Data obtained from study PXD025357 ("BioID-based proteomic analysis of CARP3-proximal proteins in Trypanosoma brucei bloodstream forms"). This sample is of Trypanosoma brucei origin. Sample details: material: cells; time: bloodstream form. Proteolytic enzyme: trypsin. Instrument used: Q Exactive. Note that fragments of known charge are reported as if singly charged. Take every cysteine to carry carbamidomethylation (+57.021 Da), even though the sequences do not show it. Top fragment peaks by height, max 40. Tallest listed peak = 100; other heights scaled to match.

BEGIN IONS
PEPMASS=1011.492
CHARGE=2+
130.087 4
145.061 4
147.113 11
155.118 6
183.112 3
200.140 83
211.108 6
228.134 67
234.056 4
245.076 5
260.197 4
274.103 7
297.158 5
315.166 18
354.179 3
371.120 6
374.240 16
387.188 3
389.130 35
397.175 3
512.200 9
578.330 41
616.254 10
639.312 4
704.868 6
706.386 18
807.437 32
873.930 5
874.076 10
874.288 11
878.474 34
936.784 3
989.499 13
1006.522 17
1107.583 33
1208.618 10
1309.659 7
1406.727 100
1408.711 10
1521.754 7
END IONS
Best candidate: NLSGEDPTTTQATQGFNIK, 99%
Modified residues: none
From protein: ADP-ribosylation factor-like protein 3 (Tb03.25B21.123, Q57XJ5)
Position in protein: 35-53
Species: Trypanosoma brucei
Measured neutral mass: 2020.969 Da
Peaks accounted for: y1-17 130.087, int SG 145.061, y1 147.113, a2 200.140, b2-17 211.108, b2 228.134, int ED 245.076, y2 260.197, int SGE 274.103, b3-18 297.158, b3 315.166, b4-18 354.179, y3 374.240, int LSGE 387.188, int SGED 389.130, y5 578.330, b6 616.254, y6 706.386, y7 807.437, y8 878.474, y9-17 989.499, y10 1107.583, y11 1208.618, y13 1406.727, y14 1521.754